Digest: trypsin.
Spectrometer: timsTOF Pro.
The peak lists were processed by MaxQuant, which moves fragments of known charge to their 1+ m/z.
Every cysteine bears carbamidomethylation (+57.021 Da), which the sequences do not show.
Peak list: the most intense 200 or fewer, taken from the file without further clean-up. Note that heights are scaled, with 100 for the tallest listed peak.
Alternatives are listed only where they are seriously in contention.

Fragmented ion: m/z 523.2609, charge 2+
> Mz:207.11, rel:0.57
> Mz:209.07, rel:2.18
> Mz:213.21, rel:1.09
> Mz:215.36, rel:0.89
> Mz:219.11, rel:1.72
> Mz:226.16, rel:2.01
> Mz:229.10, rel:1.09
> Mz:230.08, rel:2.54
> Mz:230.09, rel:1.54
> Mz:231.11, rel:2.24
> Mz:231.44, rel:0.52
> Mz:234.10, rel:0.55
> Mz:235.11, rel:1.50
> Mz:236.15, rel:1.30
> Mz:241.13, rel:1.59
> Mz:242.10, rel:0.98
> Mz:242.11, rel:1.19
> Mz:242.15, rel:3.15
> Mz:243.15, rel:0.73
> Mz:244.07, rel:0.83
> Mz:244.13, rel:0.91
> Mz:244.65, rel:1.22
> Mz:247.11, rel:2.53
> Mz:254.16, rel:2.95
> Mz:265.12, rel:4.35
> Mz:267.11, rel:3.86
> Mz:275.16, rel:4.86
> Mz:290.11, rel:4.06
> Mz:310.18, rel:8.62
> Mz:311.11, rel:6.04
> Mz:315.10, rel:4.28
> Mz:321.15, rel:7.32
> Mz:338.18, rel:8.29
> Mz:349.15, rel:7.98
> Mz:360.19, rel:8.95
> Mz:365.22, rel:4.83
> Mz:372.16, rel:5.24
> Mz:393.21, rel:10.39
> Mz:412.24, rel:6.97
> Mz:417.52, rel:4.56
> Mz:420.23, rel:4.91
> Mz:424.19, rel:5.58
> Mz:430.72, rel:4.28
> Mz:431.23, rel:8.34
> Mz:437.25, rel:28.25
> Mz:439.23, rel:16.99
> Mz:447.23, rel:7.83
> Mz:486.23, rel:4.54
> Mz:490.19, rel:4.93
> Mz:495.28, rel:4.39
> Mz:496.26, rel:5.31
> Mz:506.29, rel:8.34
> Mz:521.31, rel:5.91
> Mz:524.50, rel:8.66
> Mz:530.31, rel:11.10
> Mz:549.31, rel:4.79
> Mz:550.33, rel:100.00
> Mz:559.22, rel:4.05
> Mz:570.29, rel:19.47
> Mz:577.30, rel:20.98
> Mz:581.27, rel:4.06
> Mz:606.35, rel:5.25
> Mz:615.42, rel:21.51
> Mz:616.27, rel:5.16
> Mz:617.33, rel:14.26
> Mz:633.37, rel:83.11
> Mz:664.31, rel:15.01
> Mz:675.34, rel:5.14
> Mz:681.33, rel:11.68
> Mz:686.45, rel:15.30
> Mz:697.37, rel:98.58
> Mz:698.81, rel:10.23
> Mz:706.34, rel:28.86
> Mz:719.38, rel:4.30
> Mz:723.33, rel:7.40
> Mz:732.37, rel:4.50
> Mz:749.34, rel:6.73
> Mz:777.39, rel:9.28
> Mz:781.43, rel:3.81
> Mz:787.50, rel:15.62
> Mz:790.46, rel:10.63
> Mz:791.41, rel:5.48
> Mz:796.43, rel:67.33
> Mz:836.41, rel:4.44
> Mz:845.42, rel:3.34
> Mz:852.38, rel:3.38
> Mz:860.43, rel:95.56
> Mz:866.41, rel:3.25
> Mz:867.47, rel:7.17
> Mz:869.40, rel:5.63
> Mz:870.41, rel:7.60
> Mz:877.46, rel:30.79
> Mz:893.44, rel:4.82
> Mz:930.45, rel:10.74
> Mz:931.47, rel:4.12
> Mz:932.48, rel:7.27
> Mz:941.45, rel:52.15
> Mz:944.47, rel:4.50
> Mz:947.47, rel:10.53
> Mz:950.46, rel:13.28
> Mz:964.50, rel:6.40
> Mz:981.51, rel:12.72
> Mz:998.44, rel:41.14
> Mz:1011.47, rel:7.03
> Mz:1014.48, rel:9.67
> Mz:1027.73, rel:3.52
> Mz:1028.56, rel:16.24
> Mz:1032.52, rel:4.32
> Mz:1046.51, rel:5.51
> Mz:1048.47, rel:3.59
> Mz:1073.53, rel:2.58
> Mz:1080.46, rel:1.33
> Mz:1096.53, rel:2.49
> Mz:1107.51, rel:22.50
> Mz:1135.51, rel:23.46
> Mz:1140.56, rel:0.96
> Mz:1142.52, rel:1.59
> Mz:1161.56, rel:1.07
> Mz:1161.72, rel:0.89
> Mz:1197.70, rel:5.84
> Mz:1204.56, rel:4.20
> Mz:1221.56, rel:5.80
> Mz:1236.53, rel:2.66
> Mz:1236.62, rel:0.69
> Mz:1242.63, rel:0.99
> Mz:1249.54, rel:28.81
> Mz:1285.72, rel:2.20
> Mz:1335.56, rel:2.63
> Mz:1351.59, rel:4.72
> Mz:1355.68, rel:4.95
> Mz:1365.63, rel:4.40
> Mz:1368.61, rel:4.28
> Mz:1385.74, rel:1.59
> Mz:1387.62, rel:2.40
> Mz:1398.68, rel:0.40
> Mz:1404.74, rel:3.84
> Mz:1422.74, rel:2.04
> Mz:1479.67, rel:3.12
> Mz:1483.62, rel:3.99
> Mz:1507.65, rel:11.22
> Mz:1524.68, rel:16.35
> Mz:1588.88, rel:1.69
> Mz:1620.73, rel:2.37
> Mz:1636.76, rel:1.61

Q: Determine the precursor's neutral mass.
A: Neutral mass: 1044.507 Da; formula: (m/z − 1.00728) × 2.

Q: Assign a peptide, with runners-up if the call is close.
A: NAYM[Oxidation]LVYR (prob. 99%)

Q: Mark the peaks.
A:
mz,ion
550.33,y4
697.37,y5
860.43,y6
633.37,y5-CH4SO
796.43,y6-CH4SO
437.25,y3
360.19,int(M[Oxidation]LV)
338.18,y2
349.15,b3
321.15,a3
867.47,y7-CH4SO
430.72,y6²⁺
931.47,y7

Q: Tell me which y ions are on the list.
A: y2, y3, y4, y5, y6 and y7.

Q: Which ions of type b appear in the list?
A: b3.